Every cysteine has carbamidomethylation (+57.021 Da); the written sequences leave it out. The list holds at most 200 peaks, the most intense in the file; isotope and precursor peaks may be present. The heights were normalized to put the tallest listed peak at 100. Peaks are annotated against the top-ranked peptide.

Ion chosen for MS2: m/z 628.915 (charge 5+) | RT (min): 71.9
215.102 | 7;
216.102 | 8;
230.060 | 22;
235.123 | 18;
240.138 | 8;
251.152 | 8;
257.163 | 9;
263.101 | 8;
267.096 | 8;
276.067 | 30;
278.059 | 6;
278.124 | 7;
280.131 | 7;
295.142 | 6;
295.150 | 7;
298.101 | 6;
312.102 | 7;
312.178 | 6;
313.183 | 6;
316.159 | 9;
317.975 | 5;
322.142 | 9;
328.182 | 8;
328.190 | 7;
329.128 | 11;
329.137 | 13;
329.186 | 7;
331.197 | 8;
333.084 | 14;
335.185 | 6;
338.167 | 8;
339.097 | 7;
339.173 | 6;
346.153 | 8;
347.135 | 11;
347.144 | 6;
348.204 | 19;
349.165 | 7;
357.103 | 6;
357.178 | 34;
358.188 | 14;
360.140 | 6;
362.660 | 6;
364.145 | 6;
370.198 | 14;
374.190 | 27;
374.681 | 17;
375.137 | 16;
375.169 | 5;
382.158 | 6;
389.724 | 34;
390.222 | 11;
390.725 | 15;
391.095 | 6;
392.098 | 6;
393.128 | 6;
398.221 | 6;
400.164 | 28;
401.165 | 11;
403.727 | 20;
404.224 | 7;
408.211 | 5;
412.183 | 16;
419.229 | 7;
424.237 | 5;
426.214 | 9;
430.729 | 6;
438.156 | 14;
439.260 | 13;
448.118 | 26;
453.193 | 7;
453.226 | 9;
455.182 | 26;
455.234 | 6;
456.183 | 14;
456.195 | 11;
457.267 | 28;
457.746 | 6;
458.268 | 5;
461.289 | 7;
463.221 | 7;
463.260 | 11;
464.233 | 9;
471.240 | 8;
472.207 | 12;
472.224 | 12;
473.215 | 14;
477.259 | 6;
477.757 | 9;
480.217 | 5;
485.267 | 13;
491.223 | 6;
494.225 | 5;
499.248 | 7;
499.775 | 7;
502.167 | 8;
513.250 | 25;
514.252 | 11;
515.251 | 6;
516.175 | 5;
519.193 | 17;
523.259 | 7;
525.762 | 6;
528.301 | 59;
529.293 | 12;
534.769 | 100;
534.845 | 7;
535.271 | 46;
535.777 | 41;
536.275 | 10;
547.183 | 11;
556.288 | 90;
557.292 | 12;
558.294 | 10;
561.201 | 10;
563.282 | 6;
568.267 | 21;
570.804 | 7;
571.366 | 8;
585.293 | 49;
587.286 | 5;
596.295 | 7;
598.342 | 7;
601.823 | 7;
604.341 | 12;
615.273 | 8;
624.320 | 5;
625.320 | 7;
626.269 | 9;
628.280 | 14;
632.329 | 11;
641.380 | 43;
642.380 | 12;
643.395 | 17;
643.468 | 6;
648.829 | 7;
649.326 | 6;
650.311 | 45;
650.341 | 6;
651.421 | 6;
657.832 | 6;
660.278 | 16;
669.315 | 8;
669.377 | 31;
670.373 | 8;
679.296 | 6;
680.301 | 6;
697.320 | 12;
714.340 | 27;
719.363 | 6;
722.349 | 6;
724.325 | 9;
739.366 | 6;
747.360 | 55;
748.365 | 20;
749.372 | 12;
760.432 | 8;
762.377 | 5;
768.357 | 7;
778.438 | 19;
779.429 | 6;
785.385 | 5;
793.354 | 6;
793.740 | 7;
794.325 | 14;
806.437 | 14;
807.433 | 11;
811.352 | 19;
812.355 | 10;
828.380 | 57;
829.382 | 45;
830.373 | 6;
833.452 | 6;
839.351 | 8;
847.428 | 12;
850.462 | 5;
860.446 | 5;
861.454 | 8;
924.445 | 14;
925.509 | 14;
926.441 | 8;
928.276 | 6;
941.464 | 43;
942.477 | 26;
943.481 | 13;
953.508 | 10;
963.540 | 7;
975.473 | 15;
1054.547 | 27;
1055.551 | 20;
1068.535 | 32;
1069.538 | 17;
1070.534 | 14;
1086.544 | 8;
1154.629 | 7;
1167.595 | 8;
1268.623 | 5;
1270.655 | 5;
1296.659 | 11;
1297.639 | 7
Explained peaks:
b9-H2O++: 534.769
b5-H2O+: 556.288
y6+: 828.380
int. PHLHFD: 747.360
y4+: 585.293
b9-H2O++ iso1: 535.271
y6+ iso1: 829.382
y7+: 941.464
b9-H2O++ iso2: 535.777
int. INE: 357.178
b9-H2O+: 1068.535
b6-H2O+: 669.377
int. HFD: 400.164
y5+: 714.340
y8+: 1054.547
int. GDCD: 448.118
y3-NH3+: 455.182
int. LHFD: 513.250
y4-NH3+: 568.267
int. PHLHFD iso1: 748.365
y8+ iso1: 1055.551
b7-H2O++: 403.727
int. LPH: 348.204
y6-NH3+: 811.352
b9-H2O+ iso1: 1069.538
int. CDV: 375.137
y7-NH3+: 924.445
int. GDC: 333.084
b9-H2O+ iso2: 1070.534
y3-NH3+ iso1: 456.183
b7-H2O+: 806.437
b5-H2O+ iso1: 557.292
int. PHLHFD iso2: 749.372
y3+: 472.207
y5-NH3+: 697.320
int. HFD iso1: 401.165
int. LHFD iso1: 514.252
b11-H2O+: 1296.659
int. PHLHF: 632.329
b9-H2O++ iso3: 536.275
y6-NH3+ iso1: 812.355
b8-H2O+: 953.508
y7++: 471.240
b10-H2O+: 1167.595
b9+: 1086.544
b11-H2O++: 648.829
y5-NH3++: 349.165
int. LPHL: 461.289
y2-NH3+: 295.150
b4-H2O+: 419.229
precursor-H2O^5: 625.320
y2+: 312.178
int. LHF: 398.221
b11-H2O++ iso1: 649.326
b11++: 657.832
int. LHFD iso2: 515.251
b6-H2O++: 335.185
b8-H2O++: 477.259
int. DCD: 391.095
y10+: 1268.623
Top hit: EPLPHLHFDVELLGDCDVIINELCHR (90%)
PTMs: only the fixed ones | Intensity explained: 47% | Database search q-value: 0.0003 | Source protein: NAD-dependent protein deacetylase sirtuin-1 (SIRT1, Q96EB6) | Position in protein: 467-492 | Organism: Homo sapiens | Observed mass: 3139.539 Da | Order not shown by the fragments: E1-D9, V10-E11, L12-C16, D17-V18, H25-R26

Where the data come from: Derived from Homo sapiens. Recorded for this sample: material: recombinant Sirt1; treatment: DSBU cross-linking; extract: AspN and trypsin digest. The digest was prepared with trypsin.